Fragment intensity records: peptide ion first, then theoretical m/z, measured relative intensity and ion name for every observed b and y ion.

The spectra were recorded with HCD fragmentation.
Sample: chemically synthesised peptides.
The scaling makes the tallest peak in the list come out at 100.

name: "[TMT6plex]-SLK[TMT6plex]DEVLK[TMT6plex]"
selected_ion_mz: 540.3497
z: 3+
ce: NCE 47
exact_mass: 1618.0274
mz: [317.202, 376.276, 394.276, 430.286, 451.789, 489.360, 516.310, 565.845, 588.428, 595.381, 622.387, 651.924, 717.471, 787.544, 832.498, 902.571, 1031.614, 1130.682]
rel_int: [87.0, 100.0, 8.0, 34.0, 98.0, 61.0, 63.0, 10.0, 24.0, 5.0, 4.0, 3.0, 25.0, 1.0, 14.0, 11.0, 8.0, 3.0]
assignment: ["b1", "y1", "b3^2+", "b2", "b4^2+", "y2", "b5^2+", "b6^2+", "y3", "y6^2+", "b7^2+", "y7^2+", "y4", "b3", "y5", "b4", "b5", "b6"]

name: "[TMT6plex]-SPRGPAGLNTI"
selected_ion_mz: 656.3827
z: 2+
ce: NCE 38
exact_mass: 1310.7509
mz: [132.102, 233.150, 317.202, 347.193, 398.237, 426.748, 483.290, 540.312, 570.356, 590.835, 627.378, 852.489, 965.573, 995.563, 1079.616]
rel_int: [11.0, 32.0, 38.0, 4.0, 8.0, 17.0, 14.0, 100.0, 16.0, 41.0, 5.0, 9.0, 15.0, 33.0, 18.0]
assignment: ["y1", "y2", "b1", "y3", "b6^2+", "b7^2+", "b8^2+", "b9^2+", "b3", "b10^2+", "b4", "b7", "b8", "y10", "b9"]

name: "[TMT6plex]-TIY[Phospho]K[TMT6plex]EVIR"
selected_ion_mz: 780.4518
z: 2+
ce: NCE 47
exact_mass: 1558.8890
mz: [175.119, 288.203, 331.218, 387.271, 444.302, 516.314, 587.320, 687.332, 873.572, 1173.632, 1229.686]
rel_int: [100.0, 24.0, 65.0, 36.0, 38.0, 12.0, 5.0, 12.0, 3.0, 3.0, 3.0]
assignment: ["y1", "y2", "b1", "y3", "b2", "y4", "b5^2+", "b3", "y5", "b5", "y7"]

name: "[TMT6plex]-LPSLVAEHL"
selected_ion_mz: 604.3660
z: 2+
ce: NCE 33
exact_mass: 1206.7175
mz: [269.161, 343.254, 398.203, 440.307, 469.241, 527.339, 538.819, 568.309, 640.423, 739.492, 810.529, 865.478, 939.571]
rel_int: [100.0, 45.0, 13.0, 1.0, 14.0, 6.0, 53.0, 3.0, 34.0, 31.0, 31.0, 13.0, 80.0]
assignment: ["y2", "b1", "y3", "b2", "y4", "b3", "b8^2+", "y5", "b4", "b5", "b6", "y8", "b7"]

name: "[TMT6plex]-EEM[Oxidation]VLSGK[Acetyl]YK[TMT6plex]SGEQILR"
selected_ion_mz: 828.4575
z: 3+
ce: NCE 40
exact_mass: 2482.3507
mz: [175.119, 288.203, 358.208, 359.213, 401.287, 488.255, 529.346, 580.353, 635.291, 658.388, 661.885, 715.410, 734.359, 746.938, 775.449, 802.442, 818.965, 875.507, 925.041, 1159.700, 1322.763, 1636.922]
rel_int: [100.0, 16.0, 3.0, 72.0, 8.0, 93.0, 37.0, 4.0, 15.0, 5.0, 8.0, 19.0, 7.0, 6.0, 14.0, 29.0, 10.0, 9.0, 5.0, 8.0, 7.0, 5.0]
assignment: ["y1", "y2", "y6^2+", "b1", "y3", "b2", "y4", "y8^2+", "b3", "y5", "y9^2+", "y6", "b4", "y10^2+", "y11^2+", "y7", "y12^2+", "y13^2+", "y14^2+", "y8", "y9", "y12"]

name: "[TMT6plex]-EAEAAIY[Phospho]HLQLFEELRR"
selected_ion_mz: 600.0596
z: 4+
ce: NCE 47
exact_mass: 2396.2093
mz: [175.119, 222.656, 331.220, 359.213, 425.233, 430.250, 444.304, 447.586, 481.775, 545.804, 559.292, 573.347, 597.773, 602.346, 630.330, 670.875, 701.367, 814.451, 849.458, 962.542, 1057.480]
rel_int: [76.0, 13.0, 10.0, 36.0, 3.0, 37.0, 5.0, 3.0, 7.0, 11.0, 100.0, 5.0, 4.0, 39.0, 98.0, 8.0, 77.0, 19.0, 4.0, 3.0, 7.0]
assignment: ["y1", "y3^2+", "y2", "b1", "y6^2+", "b2", "y3", "y10^3+", "y7^2+", "y8^2+", "b3", "y4", "b8^2+", "y9^2+", "b4", "y10^2+", "b5", "b6", "y6", "y7", "b7"]

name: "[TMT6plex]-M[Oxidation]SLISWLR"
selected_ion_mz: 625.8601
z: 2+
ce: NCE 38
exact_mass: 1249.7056
mz: [175.119, 288.203, 377.206, 464.238, 474.282, 561.314, 577.322, 674.398, 690.406, 777.438, 787.482, 874.515, 963.517, 1076.601]
rel_int: [100.0, 10.0, 7.0, 5.0, 8.0, 19.0, 11.0, 15.0, 14.0, 16.0, 27.0, 32.0, 7.0, 4.0]
assignment: ["y1", "y2", "b1", "b2", "y3", "y4", "b3", "y5", "b4", "b5", "y6", "y7", "b6", "b7"]

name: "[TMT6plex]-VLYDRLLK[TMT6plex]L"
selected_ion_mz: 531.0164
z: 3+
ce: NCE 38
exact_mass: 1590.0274
mz: [132.102, 329.239, 436.318, 438.761, 442.323, 489.360, 495.303, 551.845, 575.363, 602.444, 605.386, 631.905, 715.528, 720.413, 1102.682]
rel_int: [4.0, 30.0, 100.0, 37.0, 38.0, 58.0, 4.0, 4.0, 9.0, 38.0, 21.0, 25.0, 27.0, 42.0, 2.0]
assignment: ["y1", "b1", "y5^2+", "b5^2+", "b2", "y2", "b6^2+", "b7^2+", "y7^2+", "y3", "b3", "y8^2+", "y4", "b4", "b7"]

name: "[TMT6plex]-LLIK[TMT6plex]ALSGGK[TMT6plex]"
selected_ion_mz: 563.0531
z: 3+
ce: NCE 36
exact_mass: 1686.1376
mz: [343.254, 376.276, 433.297, 456.338, 463.844, 490.319, 499.362, 555.904, 559.869, 569.422, 577.351, 599.420, 616.411, 627.931, 656.442, 672.953, 690.435, 761.472, 926.680, 997.717, 1118.730]
rel_int: [57.0, 16.0, 11.0, 42.0, 44.0, 52.0, 100.0, 73.0, 45.0, 26.0, 92.0, 41.0, 42.0, 7.0, 6.0, 88.0, 40.0, 46.0, 3.0, 6.0, 7.0]
assignment: ["b1", "y1", "y2", "b2", "b4^2+", "y3", "b5^2+", "b6^2+", "y7^2+", "b3", "y4", "b7^2+", "y8^2+", "b8^2+", "b9^2+", "y9^2+", "y5", "y6", "b4", "b5", "y7"]

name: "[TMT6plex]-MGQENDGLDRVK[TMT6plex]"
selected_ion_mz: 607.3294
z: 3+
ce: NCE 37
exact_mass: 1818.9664
mz: [316.226, 361.211, 373.740, 376.276, 418.232, 458.793, 475.344, 546.291, 573.327, 631.445, 637.849, 673.322, 675.333, 722.856, 730.389, 789.376, 904.403, 916.578, 961.425, 1189.536]
rel_int: [31.4, 10.0, 1.4, 21.4, 4.3, 100.0, 14.3, 8.6, 8.6, 4.3, 1.4, 7.1, 10.0, 1.4, 11.4, 2.9, 27.1, 2.9, 5.7, 4.3]
assignment: ["y3^2+", "b1", "y4^2+", "y1", "b2", "y6^2+", "y2", "b3", "y8^2+", "y3", "y9^2+", "b10^2+", "b4", "b11^2+", "y11^2+", "b5", "b6", "y6", "b7", "b9"]

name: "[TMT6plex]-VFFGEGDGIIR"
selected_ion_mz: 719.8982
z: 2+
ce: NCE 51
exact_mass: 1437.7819
mz: [175.119, 288.203, 329.239, 401.287, 458.309, 476.307, 573.336, 623.375, 680.397, 809.440, 816.421, 866.461, 963.489, 981.488, 1038.509]
rel_int: [100.0, 11.0, 74.0, 2.0, 53.0, 44.0, 1.0, 14.0, 16.0, 4.0, 2.0, 2.0, 2.0, 8.0, 2.0]
assignment: ["y1", "y2", "b1", "y3", "y4", "b2", "y5", "b3", "b4", "b5", "y8", "b6", "y9", "b7", "b8"]